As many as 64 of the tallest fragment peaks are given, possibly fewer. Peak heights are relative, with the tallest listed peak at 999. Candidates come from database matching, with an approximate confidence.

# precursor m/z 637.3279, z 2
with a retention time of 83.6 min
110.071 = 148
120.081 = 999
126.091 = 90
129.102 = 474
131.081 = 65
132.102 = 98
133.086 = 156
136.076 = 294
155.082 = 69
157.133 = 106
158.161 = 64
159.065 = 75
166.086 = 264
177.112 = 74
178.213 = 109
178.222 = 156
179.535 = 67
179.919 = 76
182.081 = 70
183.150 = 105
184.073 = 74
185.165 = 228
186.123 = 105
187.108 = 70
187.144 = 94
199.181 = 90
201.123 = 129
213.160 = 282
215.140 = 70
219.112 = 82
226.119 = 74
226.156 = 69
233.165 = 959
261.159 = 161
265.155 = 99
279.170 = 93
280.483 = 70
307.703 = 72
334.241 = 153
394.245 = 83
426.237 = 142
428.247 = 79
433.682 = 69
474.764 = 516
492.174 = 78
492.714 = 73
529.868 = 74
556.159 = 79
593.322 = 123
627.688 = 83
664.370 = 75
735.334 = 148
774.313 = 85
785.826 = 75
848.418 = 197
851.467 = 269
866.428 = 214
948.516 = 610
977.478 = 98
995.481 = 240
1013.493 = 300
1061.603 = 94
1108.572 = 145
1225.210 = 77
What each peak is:
  120.081 immonium F
  166.086 y1+
  233.165 a2+
  261.159 b2+
  279.170 y2+
  428.247 int GKEL
  664.370 y6+
  977.478 b9-H2O+
  995.481 b9+
  1013.493 y9+
  1108.572 b10+
Putative IDs:
1. FIFDSAGKELF [firm]
Calculated monoisotopic mass: 1272.6390 Da; Mass error: +1.7 ppm; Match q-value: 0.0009; Protein: Intraflagellar transport protein 27 homolog (IFT27, Q9BW83); Location: 61-71; Precursor neutral mass: 1272.641 Da

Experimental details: The sample originates from Homo sapiens. Conditions of this sample: extract: HLA-I bound peptides (immunoprecipitation). Protease treatment was omitted before the peptides were measured. Fragmentation: HCD; instrument: Orbitrap Fusion Lumos.